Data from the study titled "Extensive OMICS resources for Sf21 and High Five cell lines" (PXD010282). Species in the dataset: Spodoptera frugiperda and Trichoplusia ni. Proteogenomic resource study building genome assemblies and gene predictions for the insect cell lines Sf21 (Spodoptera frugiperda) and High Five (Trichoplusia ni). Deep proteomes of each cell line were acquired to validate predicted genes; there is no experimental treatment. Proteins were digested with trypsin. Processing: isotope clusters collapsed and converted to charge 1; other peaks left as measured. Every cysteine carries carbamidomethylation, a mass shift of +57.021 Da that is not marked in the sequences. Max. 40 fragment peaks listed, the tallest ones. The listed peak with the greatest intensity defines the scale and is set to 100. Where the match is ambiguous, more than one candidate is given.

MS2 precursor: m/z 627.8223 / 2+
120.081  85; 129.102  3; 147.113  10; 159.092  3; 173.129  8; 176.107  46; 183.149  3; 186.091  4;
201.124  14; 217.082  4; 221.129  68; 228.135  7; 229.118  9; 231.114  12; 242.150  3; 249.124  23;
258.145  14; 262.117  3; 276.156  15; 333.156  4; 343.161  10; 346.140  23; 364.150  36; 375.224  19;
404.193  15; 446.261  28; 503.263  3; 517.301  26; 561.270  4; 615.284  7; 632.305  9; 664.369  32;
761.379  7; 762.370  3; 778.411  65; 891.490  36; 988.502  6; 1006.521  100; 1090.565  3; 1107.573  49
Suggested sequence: FTDLNFAAVEK
Chance of being right: 99%
PTMs: none; Formula: C58H87N13O18; Monoisotopic mass: 1253.6292 Da; Precursor error: +0.7 ppm; Intensity explained: 88%; Bonds covered: 10 of 10; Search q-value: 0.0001; Measured neutral mass: 1253.630 Da; Stretches of unproven order: none
Marked peaks: y1+ = 147.113 | y2+ = 276.156 | y3+ = 375.224 | y4+ = 446.261 | y5+ = 517.301 | y6+ = 664.369 | y7+ = 778.411 | y8+ = 891.490 | y9+ = 1006.521 | y10+ = 1107.573 | b2+ = 249.124 | b3+ = 364.150 | y1-H2O+ = 129.102 | y2-H2O+ = 258.145 | y7-NH3+ = 761.379 | b2-H2O+ = 231.114 | b3-H2O+ = 346.140 | a2+ = 221.129 | int DL-CO = 201.124 | int TD = 217.082 | int LN = 228.135 | int DL = 229.118 | int AAV = 242.150 | int NF = 262.117 | int NFA = 333.156 | int DLN = 343.161 | int NFAA = 404.193 | immonium F = 120.081